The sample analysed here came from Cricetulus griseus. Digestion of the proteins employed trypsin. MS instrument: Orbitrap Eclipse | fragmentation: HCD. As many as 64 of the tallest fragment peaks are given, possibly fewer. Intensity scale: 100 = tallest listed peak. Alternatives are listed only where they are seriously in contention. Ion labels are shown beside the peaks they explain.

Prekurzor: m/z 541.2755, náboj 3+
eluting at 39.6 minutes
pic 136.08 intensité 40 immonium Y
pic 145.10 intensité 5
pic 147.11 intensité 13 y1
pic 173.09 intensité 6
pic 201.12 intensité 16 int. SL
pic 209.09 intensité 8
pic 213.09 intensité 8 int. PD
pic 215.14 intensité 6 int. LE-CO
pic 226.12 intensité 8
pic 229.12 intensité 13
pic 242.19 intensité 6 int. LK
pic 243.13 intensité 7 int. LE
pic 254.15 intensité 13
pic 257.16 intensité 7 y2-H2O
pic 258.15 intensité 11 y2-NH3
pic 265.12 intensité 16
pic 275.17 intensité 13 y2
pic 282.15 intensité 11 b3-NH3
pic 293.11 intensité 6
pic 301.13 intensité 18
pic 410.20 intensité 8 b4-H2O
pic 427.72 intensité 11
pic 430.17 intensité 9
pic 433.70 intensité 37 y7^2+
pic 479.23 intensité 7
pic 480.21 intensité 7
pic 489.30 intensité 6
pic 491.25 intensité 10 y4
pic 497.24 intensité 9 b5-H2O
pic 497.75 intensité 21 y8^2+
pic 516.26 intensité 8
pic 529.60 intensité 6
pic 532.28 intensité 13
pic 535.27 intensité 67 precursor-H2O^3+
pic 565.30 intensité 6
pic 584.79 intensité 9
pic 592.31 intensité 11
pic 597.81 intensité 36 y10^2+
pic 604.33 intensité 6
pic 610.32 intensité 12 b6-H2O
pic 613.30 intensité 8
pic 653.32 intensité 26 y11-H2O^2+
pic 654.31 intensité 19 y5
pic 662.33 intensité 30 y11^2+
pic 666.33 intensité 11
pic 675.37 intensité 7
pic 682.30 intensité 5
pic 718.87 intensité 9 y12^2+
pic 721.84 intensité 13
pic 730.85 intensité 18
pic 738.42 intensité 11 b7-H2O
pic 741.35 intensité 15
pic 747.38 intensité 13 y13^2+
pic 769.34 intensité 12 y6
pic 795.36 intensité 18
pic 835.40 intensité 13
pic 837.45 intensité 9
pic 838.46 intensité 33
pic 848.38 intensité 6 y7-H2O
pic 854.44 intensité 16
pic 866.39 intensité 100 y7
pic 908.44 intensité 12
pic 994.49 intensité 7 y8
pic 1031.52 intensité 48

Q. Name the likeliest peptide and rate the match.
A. QGLESLKPDYSEQK - very high, 99%
Likely also present: YEYHPVC[Carbamidomethyl]ADLQTK/3 at m/z 541.92, with 293.11 [b2], 489.30 [y4], 604.33 [y5], 675.37 [y6], 835.40 [y7], 1031.52 [y9]